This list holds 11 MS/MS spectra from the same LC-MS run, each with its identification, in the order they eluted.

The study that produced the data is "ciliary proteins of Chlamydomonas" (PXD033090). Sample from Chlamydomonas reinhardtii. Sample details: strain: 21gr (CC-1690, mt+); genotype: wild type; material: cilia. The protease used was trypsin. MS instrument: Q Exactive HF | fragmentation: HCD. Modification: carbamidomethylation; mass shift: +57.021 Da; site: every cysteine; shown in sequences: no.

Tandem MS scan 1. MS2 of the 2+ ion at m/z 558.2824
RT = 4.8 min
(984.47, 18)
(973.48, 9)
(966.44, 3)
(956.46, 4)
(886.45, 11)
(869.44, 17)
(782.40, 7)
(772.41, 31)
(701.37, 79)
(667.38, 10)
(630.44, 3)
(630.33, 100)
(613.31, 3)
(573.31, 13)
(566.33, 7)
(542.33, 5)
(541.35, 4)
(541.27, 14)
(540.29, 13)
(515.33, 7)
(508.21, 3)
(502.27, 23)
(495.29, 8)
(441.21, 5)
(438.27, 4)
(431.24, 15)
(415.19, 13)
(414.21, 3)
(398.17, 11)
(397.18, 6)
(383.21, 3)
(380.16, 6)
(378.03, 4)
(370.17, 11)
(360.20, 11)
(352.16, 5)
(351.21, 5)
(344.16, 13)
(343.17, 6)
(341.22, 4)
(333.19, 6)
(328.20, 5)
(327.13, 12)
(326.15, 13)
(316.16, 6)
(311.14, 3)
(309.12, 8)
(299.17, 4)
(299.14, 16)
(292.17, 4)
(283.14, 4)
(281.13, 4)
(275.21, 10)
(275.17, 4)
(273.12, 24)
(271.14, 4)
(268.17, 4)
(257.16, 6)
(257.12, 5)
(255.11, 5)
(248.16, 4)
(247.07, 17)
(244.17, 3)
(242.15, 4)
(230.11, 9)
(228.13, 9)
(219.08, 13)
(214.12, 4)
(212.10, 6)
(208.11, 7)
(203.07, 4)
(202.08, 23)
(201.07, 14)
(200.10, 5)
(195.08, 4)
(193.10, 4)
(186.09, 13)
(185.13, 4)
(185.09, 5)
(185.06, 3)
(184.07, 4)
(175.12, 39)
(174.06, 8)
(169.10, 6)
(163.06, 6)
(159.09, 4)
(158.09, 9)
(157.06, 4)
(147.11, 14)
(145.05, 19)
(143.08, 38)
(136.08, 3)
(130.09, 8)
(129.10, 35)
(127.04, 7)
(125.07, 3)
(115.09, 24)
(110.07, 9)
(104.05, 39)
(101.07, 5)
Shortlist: {"AASNAAGAAAGQR": "99%"}
Modified residues: none
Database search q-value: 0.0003
Taxon: Chlamydomonas reinhardtii
Ion assignments:
y7	630.33
y8	701.37
y1	175.12
b2	143.08
y9	772.41
a2	115.09
internal ASN	273.12
y5	502.27
internal SN	202.08
y4	431.24
y6	573.31
b5	415.19
b4	344.16
internal NA	186.09
b4-18	326.15
b4-17	327.13
b5-17	398.17
y3	360.20
y10	886.45
b3	230.11
y11	973.48
y1-17	158.09
b5-18	397.18
b3-18	212.10
a4	316.16
y3-17	343.17
internal ASN-18	255.11
imm. Q	101.07
internal AAG	200.10
internal NAA	257.12
internal SN-18	184.07
y11-17	956.46
internal AAA	214.12
internal AAGA	271.14
y4-17	414.21
b2-18	125.07
y7-17	613.31

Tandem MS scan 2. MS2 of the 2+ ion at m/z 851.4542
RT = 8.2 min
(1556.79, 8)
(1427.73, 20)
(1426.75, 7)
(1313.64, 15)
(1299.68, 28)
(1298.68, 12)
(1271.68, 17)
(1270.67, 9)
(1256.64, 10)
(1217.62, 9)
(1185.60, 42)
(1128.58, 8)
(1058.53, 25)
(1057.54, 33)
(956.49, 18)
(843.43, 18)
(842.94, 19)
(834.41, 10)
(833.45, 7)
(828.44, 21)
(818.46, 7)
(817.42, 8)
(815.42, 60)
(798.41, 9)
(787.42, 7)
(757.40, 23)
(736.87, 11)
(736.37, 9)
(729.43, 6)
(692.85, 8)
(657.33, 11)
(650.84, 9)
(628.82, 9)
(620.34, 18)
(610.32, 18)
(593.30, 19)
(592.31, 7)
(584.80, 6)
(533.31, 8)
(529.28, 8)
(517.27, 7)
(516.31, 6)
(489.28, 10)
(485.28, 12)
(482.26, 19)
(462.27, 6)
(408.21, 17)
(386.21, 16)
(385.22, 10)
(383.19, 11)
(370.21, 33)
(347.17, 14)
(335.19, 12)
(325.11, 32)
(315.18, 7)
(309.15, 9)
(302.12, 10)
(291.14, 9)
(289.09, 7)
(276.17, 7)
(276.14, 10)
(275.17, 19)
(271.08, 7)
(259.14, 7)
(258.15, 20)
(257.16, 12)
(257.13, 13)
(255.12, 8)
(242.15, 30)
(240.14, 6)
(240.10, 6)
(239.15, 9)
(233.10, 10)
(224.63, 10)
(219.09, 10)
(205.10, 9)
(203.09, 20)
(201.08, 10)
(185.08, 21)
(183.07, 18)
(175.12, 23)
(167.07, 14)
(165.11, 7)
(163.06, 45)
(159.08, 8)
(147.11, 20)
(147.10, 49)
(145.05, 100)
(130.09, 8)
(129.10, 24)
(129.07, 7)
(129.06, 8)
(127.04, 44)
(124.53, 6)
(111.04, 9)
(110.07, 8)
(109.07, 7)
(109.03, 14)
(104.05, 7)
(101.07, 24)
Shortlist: {"VTQRPSETSAQLQQK at M+1": "99%"}
Modified residues: none
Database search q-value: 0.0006
Taxon: Chlamydomonas reinhardtii
Ion assignments:
b11	1185.60
b10	1057.54
b12 13C	1299.68
y1-18	129.10
imm. Q	101.07
y1	147.11
y2-17	258.15
b11(2+)	593.30
y2	275.17
y3-17	386.21
b4	485.28
y2-18	257.16
b12	1298.68
y3-18	385.22
b7	798.41
b10(2+)	529.28
y1-17	130.09
b13	1426.75
y4	516.31
b11-17(2+)	584.80

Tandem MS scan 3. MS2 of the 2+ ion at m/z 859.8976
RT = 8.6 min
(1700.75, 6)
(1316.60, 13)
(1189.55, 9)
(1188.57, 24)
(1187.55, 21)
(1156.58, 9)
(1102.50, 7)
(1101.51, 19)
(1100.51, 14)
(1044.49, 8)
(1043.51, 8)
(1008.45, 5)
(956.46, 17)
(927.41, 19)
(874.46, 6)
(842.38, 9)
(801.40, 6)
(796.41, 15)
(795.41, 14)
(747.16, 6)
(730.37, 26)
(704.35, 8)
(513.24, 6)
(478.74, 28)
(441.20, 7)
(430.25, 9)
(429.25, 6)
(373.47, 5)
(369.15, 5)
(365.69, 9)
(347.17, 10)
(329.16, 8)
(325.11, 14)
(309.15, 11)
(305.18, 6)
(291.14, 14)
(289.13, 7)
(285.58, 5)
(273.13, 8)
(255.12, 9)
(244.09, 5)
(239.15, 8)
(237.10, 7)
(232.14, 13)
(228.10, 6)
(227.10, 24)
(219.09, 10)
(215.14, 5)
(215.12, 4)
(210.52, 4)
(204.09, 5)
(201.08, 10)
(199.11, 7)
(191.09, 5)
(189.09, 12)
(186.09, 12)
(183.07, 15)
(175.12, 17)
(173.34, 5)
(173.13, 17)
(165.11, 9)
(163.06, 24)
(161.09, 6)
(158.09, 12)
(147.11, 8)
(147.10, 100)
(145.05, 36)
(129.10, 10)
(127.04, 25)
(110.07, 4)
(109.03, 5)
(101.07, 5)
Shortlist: {"TSVDGASGGGAGGGGGAGGGVGR at M+1": "90%"}
Modified residues: none
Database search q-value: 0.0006
Taxon: Chlamydomonas reinhardtii
Ion assignments:
y17	1187.55
y16 13C	1101.51
y1	175.12
y16	1100.51
y2	232.14
b2	189.09
y1-17	158.09
b11-18	842.38
y15	1043.51
y11	801.40
a2	161.09
y2-17	215.12

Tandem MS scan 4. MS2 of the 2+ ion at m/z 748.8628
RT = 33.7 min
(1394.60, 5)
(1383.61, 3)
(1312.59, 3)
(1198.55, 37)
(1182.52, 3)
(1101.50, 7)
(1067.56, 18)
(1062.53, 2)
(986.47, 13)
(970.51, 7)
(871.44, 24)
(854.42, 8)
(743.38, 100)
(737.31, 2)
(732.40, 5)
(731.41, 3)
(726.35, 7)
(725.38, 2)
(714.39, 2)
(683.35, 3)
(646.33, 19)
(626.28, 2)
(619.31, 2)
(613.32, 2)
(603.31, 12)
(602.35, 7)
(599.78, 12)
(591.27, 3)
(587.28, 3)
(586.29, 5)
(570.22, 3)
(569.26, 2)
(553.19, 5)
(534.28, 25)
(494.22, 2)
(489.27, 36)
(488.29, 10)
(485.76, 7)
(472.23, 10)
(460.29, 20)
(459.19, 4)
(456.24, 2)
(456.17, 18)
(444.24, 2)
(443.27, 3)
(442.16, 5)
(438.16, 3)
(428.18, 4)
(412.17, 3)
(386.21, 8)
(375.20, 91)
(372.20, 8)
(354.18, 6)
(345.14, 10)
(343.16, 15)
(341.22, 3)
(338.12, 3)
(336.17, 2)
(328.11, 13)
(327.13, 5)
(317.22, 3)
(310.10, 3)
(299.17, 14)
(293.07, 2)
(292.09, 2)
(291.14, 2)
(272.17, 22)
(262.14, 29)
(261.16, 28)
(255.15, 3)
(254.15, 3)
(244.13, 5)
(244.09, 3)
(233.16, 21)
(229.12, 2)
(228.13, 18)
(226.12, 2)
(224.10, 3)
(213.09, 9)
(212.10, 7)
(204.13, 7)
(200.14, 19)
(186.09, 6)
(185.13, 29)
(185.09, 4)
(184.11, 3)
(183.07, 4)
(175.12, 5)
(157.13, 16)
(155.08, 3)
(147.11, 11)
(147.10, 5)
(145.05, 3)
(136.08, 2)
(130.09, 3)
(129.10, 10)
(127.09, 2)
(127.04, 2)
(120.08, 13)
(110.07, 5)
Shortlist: {"IANPDDQPPYNPR": "99%"}
Modified residues: none
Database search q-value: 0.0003
Taxon: Chlamydomonas reinhardtii
Ion assignments:
y6	743.38
y10	1198.55
b2	185.13
y7	871.44
y2	272.17
y5	646.33
internal PDDQ	456.17
a2	157.13
b3	299.17
y8	986.47
internal PDD	328.11
y10(2+)	599.78
y7-17	854.42
y3	386.21
y6(2+)	372.20
y9	1101.50
y6-17	726.35
internal NPDD	442.16
y1	175.12
internal NPD	327.13
y10-17(2+)	591.27
y2-17	255.15
y11	1312.59
imm. Y	136.08
b6	626.28
b5-17	494.22
b7-17	737.31

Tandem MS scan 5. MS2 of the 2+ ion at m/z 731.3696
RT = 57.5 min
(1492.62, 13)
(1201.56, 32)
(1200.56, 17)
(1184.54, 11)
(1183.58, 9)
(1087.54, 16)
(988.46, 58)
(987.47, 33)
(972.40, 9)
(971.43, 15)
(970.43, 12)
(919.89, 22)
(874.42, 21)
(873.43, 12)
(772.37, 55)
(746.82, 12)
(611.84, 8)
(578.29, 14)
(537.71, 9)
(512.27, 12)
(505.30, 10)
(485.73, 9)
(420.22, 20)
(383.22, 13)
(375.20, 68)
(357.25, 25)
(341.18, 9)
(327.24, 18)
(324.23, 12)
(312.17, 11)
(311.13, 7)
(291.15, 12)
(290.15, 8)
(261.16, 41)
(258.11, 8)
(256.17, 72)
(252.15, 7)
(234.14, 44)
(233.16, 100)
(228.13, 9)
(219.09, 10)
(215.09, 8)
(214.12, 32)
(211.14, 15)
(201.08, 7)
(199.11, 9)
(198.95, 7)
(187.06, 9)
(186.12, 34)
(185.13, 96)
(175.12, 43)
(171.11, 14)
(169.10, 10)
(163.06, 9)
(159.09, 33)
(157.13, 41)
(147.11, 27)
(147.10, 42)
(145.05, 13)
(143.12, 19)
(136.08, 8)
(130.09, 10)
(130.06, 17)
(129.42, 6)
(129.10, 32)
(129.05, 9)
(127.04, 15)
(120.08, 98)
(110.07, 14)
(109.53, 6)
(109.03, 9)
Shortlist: {"FINVNTPYEAHR at M+1": "95%"}
Modified residues: none
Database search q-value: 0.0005
Taxon: Chlamydomonas reinhardtii
Ion assignments:
a2	233.16
imm. F	120.08
b3	375.20
y6	772.37
y1	175.12
b2	261.16
y8	987.47
y10 13C	1201.56
y7 13C	874.42
y10	1200.56
y8-17 13C	971.43
imm. H	110.07
y3	383.22
y8-17	970.43
y4	512.27
y7	873.43
y2	312.17
y8-17(2+)	485.73
imm. Y	136.08

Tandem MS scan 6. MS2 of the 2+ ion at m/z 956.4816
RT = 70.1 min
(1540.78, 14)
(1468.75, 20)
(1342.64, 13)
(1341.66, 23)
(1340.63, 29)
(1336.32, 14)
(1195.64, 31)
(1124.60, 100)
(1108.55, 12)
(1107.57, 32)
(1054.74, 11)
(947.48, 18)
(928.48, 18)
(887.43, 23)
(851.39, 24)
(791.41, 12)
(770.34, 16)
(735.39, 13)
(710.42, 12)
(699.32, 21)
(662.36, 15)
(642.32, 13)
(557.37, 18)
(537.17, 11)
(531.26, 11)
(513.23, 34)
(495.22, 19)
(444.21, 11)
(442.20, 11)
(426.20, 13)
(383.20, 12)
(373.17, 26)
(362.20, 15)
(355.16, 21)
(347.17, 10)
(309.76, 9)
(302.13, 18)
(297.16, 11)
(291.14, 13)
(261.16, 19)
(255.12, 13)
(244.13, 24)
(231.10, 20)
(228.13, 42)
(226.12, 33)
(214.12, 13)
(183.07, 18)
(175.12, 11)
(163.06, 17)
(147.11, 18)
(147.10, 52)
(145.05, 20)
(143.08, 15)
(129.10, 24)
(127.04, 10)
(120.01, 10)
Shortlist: {"AATEASWAPVHNLTTTNK": "99%"}
Modified residues: none
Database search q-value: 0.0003
Taxon: Chlamydomonas reinhardtii
Ion assignments:
y10	1124.60
internal NL	228.13
b6-18	513.23
b3-18	226.12
y10-17	1107.57
y11	1195.64
b4	373.17
y1-18	129.10
b3	244.13
b7-18	699.32
b4-18	355.16
internal TE	231.10
y13	1468.75
y2	261.16
internal ATE	302.13
y8	928.48
y1	147.11
prec-18(2+)	947.48
b8-18	770.34
y3	362.20
internal PVHNLT	662.36
b2	143.08
b5-18	426.20
y7	791.41
b5	444.21

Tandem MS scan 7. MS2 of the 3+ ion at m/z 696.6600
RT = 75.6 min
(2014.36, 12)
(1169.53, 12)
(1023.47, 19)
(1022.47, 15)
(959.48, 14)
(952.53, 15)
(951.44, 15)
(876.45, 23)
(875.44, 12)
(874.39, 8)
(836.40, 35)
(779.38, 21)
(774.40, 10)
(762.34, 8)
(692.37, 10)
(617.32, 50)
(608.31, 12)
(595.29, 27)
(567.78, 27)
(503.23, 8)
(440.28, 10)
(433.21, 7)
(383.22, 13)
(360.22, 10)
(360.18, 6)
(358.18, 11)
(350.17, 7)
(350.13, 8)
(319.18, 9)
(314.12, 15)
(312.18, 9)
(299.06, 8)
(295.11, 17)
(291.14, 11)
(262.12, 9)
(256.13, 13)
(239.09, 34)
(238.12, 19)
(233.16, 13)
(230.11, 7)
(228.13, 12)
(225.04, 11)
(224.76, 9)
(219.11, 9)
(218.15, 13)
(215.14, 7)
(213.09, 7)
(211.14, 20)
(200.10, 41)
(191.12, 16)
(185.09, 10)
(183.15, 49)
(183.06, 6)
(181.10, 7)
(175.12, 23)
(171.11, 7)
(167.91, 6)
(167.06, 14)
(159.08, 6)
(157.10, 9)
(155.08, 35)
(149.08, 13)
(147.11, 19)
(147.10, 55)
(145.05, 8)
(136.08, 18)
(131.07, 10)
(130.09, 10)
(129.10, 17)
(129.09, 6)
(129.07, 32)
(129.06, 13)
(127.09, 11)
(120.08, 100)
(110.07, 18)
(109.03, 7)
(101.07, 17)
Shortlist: {"GAAFTGPTSEFAN[+0.9840]GPSPDAHR": "90%"}
Modified residues: deamidation on N13
Taxon: Chlamydomonas reinhardtii
Ion assignments:
imm. F	120.08
b3	200.10
y8	836.40
b2	129.07
y5	595.29
y1	175.12
y7	779.38
y10 13C	1023.47
internal TGP-18	238.12
imm. H	110.07
a2	101.07
y9	951.44
y10	1022.47
y3	383.22
internal TGP	256.13
y11	1169.53
y2	312.18
y7-17	762.34

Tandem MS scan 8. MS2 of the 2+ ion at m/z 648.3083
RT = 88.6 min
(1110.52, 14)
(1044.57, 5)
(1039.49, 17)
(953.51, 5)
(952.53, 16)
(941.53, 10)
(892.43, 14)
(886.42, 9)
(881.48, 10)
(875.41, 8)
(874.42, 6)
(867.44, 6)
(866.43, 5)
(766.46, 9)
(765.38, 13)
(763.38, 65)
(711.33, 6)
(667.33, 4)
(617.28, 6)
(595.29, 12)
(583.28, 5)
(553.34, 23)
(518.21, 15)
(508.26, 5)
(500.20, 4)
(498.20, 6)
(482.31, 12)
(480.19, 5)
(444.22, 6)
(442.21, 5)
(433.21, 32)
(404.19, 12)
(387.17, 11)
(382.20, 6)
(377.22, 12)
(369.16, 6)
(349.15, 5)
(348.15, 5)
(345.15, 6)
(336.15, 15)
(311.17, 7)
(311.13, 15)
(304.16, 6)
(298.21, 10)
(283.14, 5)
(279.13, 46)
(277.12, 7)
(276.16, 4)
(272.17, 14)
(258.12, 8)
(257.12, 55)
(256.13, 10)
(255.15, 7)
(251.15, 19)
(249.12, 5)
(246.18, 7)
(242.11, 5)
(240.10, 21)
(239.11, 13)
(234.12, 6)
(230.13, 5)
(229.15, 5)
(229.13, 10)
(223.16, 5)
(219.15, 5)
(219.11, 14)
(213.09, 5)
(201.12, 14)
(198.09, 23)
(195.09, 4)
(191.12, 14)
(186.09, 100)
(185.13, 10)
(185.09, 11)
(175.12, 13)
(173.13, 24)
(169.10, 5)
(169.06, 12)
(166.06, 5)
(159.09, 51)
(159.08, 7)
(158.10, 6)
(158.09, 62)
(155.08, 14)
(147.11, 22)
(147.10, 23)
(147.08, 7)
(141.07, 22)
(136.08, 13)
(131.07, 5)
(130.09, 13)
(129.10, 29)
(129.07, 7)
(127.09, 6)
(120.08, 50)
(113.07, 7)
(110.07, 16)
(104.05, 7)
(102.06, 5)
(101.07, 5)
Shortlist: {"NAAFEPASMMVK": "99%"}
Modified residues: none
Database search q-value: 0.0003
Ion assignments:
b2	186.09
y7	763.38
a2	158.09
b3	257.12
imm. F	120.08
y1-18	129.10
internal AS-18	141.07
y1	147.11
b3-17	240.10
y9	1039.49
internal PASMM	518.21
internal AF-28	191.12
y8	892.43
internal AF	219.11
y1-17	130.09
b3-18	239.11
b2-17	169.06
y3	377.22
b4	404.19
y5	595.29
b4-17	387.17
a3	229.13
internal PAS	256.13
y2	246.18
internal FE	277.12
imm. M	104.05
internal AS	159.08
y7(2+)	382.20
y8-18	874.42
internal PASMMV	617.28
y2-17	229.15
internal PA	169.10
internal FE-28	249.12
internal AFE	348.15
imm. E	102.06
y4	508.26

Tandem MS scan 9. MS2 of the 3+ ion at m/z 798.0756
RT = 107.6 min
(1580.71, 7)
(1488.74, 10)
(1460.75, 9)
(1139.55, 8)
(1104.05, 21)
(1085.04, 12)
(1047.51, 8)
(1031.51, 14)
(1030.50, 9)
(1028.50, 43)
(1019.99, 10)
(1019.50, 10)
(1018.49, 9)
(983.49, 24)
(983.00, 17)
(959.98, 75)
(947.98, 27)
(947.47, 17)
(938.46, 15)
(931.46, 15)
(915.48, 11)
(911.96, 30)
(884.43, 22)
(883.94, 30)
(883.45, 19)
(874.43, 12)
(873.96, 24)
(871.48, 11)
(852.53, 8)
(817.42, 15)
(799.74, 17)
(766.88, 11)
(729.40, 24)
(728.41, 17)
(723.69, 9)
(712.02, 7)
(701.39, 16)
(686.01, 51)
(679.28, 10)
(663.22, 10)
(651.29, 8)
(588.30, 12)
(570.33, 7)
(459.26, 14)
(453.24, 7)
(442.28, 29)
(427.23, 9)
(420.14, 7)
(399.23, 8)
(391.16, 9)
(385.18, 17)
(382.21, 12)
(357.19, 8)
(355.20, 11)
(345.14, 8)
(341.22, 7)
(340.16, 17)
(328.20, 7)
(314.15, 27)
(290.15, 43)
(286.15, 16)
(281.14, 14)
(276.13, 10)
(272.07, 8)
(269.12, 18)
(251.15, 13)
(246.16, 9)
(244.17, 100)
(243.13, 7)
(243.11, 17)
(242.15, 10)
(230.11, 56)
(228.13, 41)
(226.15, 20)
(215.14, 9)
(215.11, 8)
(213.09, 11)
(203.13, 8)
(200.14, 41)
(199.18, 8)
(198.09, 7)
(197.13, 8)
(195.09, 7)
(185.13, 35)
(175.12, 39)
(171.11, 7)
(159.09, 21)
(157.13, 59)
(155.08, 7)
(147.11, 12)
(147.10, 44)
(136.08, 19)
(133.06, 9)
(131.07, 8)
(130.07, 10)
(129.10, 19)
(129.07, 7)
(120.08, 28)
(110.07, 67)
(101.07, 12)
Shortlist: {"LAGGGAAAGPPDRDWQAVLESQPK at M+1": "99%"}
Modified residues: none
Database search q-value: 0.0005
Taxon: Chlamydomonas reinhardtii
Ion assignments:
y2	244.17
a2	157.13
b2	185.13
y15(2+) 13C	883.94
y16(2+)	911.96
y17(2+) 13C	947.98
imm. W	159.09
y22(2+)	1104.05
y2-18	226.15
y15(2+)	883.45
y1-18	129.10
y18(2+)	983.00
internal AGGG	243.11
y17(2+)	947.47
y6	701.39
y17-18(2+)	938.46
y4	459.26
y1	147.11
imm. Q	101.07
y5	588.30
y15-18(2+)	874.43
y8	871.48
y3-17	355.20
b3	242.15
b6	427.23
internal ESQ	345.14
y23(2+)	1139.55
a6	399.23

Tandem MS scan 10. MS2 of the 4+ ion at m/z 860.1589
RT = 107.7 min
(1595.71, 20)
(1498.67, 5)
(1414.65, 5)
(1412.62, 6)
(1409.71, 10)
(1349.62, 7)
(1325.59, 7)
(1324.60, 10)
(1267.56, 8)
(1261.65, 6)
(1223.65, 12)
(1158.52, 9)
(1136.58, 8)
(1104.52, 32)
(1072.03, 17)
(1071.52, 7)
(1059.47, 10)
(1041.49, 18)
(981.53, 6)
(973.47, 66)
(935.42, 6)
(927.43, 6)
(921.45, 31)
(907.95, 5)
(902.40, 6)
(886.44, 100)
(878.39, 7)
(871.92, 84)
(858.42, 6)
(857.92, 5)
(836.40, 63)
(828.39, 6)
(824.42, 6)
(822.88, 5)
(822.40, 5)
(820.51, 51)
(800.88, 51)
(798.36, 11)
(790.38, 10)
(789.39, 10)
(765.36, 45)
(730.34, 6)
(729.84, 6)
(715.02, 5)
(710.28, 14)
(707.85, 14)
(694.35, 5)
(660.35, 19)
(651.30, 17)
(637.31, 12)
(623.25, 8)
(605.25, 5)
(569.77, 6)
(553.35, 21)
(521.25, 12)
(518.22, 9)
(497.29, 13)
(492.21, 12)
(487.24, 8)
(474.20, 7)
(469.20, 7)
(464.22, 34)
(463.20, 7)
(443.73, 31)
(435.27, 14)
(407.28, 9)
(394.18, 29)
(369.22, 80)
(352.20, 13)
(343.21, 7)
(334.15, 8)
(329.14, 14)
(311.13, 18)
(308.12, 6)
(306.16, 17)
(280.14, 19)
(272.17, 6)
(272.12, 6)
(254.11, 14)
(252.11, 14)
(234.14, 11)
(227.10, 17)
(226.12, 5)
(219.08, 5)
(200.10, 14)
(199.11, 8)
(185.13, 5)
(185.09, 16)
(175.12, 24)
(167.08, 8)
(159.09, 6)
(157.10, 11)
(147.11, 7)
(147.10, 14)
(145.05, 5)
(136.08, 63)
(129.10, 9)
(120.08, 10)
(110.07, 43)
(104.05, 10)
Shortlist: {"AAHNPEAVHNPYIDAAAVPSSGYMSPEYQPPR at M+1": "99%"}
Modified residues: none
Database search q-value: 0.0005
Taxon: Chlamydomonas reinhardtii
Ion assignments:
y7	886.44
b17(2+)	871.92
y3	369.22
y8	973.47
imm. Y	136.08
b16(2+)	836.40
b15(2+)	800.88
b14(2+)	765.36
imm. H	110.07
y9	1104.52
b18(2+)	921.45
y7(2+)	443.73
b4	394.18
y1	175.12
y14	1595.71
y5	660.35
b3	280.14
b10	1041.49
internal PE	227.10
b12(2+)	651.30
internal PS	185.09
b13(2+)	707.85
internal DAAA	329.14
internal PSS-18	254.11
internal HN	252.11
y4	497.29
y3-17	352.20
internal PSSGY	492.21
b10(2+)	521.25
y14(2+)	798.36
internal PS-28	157.10
b8	790.38
y11	1324.60
y6	789.39
imm. M	104.05
internal PEYQ	518.22
internal PSSGYM	623.25
internal PE-28	199.11
internal PS-18	167.08
y8(2+)	487.24
y2	272.17
internal SGY	308.12
b11(2+)	569.77
internal PSS	272.12
internal MS	219.08
internal QP	226.12
y13	1498.67

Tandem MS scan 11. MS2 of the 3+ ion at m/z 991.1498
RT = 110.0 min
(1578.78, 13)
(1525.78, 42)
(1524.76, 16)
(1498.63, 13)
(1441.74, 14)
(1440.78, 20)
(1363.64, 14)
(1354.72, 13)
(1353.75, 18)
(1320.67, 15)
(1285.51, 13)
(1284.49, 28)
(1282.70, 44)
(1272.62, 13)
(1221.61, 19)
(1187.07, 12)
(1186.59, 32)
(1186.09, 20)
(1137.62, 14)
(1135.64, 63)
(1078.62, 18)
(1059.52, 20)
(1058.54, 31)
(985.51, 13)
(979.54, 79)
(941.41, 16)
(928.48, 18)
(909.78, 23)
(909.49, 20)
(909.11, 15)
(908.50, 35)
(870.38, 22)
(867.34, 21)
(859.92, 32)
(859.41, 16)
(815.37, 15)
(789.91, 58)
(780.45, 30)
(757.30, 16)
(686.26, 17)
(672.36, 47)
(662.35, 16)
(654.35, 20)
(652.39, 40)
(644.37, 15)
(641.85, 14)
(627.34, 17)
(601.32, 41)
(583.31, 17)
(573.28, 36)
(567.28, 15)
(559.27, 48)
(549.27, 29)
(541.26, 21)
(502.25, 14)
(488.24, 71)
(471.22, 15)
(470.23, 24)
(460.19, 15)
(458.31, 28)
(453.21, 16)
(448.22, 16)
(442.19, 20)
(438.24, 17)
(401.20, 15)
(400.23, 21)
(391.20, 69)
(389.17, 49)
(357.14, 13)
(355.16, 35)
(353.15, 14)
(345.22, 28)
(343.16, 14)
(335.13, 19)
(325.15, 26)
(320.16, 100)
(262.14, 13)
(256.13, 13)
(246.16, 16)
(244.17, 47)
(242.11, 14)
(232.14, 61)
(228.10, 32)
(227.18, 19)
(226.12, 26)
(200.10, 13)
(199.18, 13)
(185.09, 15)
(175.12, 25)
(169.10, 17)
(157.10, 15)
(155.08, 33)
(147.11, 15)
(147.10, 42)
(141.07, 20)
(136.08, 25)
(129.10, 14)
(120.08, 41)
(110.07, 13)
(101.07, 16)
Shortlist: {"GTSPGAESEDALATDQSAFGVAQQGHLLGR at M+1": "99%"}
Modified residues: none
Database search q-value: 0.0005
Taxon: Chlamydomonas reinhardtii
Ion assignments:
y9	979.54
y11	1135.64
y2	232.14
y12	1282.70
imm. F	120.08
y6	652.39
internal PGAE	355.16
y8	908.50
y23(2+) 13C	1186.59
b3-18	228.10
y7	780.45
y3	345.22
y4	458.31
b4-18	325.15
internal PGA	226.12
y1	175.12
internal PGAES	442.19
y14	1440.78
b2-18	141.07
y23(2+)	1186.09
y18(2+)	928.48
y10	1078.62
y13	1353.75
imm. Q	101.07
b6-18	453.21
b6	471.22
internal LATD	401.20
y27(3+)	909.11
y12(2+)	641.85
internal SPG	242.11
b4	343.16
imm. H	110.07